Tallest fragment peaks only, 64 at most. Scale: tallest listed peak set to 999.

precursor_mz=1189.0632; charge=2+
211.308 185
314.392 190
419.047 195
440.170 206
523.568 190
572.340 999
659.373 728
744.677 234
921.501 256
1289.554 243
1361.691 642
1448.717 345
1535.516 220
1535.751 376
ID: SSNYNYLSSPDDIYVSPSQIK (90%)
Molecular formula: C105H157N25O38
Calculated mass: 2376.1121 Da
Explained intensity: 67%
Backbone bonds with an ion: 6 of 20
Source protein: Transcription termination factor Rho (rho, Q8KFQ8)
Location: 81-101
Taxon: Chlorobaculum tepidum
Labelled peaks: 572.340: y5; 659.373: y6; 921.501: y8; 1361.691: y12; 1448.717: y13; 1535.751: y14

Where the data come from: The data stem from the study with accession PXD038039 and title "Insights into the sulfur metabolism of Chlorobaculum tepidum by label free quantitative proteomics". The origin of the sample is Chlorobaculum tepidum TLS. Conditions of this sample: material: whole cell lysate; time: 40 hours post incubation. Protease for the digest: trypsin. The technique used to fragment the peptides was HCD.